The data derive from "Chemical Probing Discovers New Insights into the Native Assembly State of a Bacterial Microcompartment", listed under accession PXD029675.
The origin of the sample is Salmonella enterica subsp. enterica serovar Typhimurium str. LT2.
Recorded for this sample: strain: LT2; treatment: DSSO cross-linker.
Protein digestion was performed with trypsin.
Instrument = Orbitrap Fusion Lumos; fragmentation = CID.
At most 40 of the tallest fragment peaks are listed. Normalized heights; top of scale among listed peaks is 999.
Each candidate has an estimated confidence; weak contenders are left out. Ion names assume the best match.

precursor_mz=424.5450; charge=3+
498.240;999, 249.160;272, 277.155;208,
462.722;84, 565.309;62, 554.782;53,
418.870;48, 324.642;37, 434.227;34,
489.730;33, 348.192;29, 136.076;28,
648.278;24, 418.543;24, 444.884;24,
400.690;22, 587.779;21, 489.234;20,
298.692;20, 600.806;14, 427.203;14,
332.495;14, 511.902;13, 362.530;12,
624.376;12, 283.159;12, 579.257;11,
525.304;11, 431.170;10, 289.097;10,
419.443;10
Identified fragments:
136.08: Imm-Y
249.16: a2
277.16: b2
283.16: y5^2+
289.10: internal C(cam)Q
332.50: y9^3+
348.19: b3
418.54: precursor-H2O^3+
418.87: precursor-NH3^3+
427.20: y7^2+
431.17: internal AAC(cam)Q
462.72: y8^2+
489.23: y9-H2O^2+
489.73: y9-NH3^2+
498.24: y9^2+
554.78: y10^2+
565.31: y5
579.26: b5
Sequences that fit:
1. YLAAC(cam)QPPHSK - confident, 99%
Mods: carbamidomethylation on C5
Formula: C56H86N16O16S
Mass error: +0.3 ppm
Share of listed intensity explained: 88%
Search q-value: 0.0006
Neutral mass: 1270.613 Da